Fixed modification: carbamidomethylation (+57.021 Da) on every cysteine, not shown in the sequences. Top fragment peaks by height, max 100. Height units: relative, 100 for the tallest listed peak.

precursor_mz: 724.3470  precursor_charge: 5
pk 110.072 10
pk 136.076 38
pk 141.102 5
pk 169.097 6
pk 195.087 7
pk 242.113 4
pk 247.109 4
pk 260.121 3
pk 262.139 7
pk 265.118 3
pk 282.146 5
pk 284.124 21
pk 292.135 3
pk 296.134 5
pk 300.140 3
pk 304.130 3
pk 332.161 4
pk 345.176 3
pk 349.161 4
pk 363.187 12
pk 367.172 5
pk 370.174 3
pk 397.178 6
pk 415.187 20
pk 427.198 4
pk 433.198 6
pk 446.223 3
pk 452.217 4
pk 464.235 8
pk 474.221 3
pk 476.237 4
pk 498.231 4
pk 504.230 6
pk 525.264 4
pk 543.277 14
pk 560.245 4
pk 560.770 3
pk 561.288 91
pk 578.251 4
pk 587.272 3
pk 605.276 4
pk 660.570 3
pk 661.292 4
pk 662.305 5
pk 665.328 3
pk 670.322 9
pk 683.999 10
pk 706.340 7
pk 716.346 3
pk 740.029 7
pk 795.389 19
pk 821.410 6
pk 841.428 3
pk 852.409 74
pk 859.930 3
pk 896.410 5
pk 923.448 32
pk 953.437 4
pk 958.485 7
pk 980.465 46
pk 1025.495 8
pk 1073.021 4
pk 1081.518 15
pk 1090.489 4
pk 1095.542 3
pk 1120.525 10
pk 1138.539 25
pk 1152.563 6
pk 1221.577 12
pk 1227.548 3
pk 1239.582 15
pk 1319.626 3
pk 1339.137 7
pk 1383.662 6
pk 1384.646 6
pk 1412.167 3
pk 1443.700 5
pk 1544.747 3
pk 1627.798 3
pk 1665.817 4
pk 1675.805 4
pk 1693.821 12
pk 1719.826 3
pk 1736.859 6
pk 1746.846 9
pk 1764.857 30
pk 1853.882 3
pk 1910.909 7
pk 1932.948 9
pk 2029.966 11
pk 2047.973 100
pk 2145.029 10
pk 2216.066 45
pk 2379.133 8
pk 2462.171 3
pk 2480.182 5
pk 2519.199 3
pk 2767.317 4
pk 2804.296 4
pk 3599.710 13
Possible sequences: {"HGTAHTGPHGHHRPAAAAPADPAYTGTGAGAYPTTDK": 0.99}
Formula: C156H229N51O50; Precursor mass error: +1.2 ppm; Explained intensity: 81%; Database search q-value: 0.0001; Observed mass: 3616.699 Da; Order not shown by the fragments: H1-G2, P8-H9, P14-A17, P19-A20, A31-Y32, D36-K37
Ion assignments: 110.072 -> H immonium; 136.076 -> Y immonium; 141.102 -> int. PA-CO; 169.097 -> int. PA; 195.087 -> b_2; 247.109 -> int. YT-H2O; 262.139 -> y_2; 265.118 -> int. YT; 284.124 -> int. PAD; 296.134 -> b_3; 332.161 -> int. PAY; 345.176 -> y_3-H2O; 349.161 -> b_4-H2O; 363.187 -> y_3; 367.172 -> b_4; 446.223 -> y_4-H2O; 452.217 -> int. PADPA; 464.235 -> y_4; 476.237 -> a_5; 504.230 -> b_5; 543.277 -> y_5-H2O; 560.770 -> y_12-H2O^2; 561.288 -> y_5; 587.272 -> b_6-H2O; 605.276 -> b_6; 662.305 -> b_7; 706.340 -> y_6-H2O; 795.389 -> y_7; 852.409 -> y_8; 896.410 -> b_9; 923.448 -> y_9; 953.437 -> b_10; 980.465 -> y_10; 1073.021 -> b_22^2; 1081.518 -> y_11; 1090.489 -> b_11; 1120.525 -> y_12-H2O; 1138.539 -> y_12; 1221.577 -> y_13-H2O; 1227.548 -> b_12; 1239.582 -> y_13; 1319.626 -> b_27^2; 1339.137 -> b_28-H2O^2; 1383.662 -> b_13; 1384.646 -> y_14-H2O; 1412.167 -> b_30^2; 1665.817 -> a_17; 1675.805 -> b_17-H2O; 1693.821 -> b_17; 1736.859 -> a_18; 1746.846 -> b_18-H2O; 1764.857 -> b_18; 1853.882 -> y_19; 1932.948 -> b_20; 2029.966 -> b_21-H2O; 2047.973 -> b_21; 2145.029 -> b_22; 2216.066 -> b_23; 2379.133 -> b_24; 2462.171 -> b_25-H2O; 2480.182 -> b_25; 2519.199 -> b_26-H2O

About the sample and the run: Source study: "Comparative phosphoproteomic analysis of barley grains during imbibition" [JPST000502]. The sample: organism: Hordeum vulgare; strain: Golden Promise; material: embryo; extract: phosphopeptide enrichment (HAMMOC, titania). The proteins were cleaved with trypsin. What were the spectra measured on? TripleTOF 5600.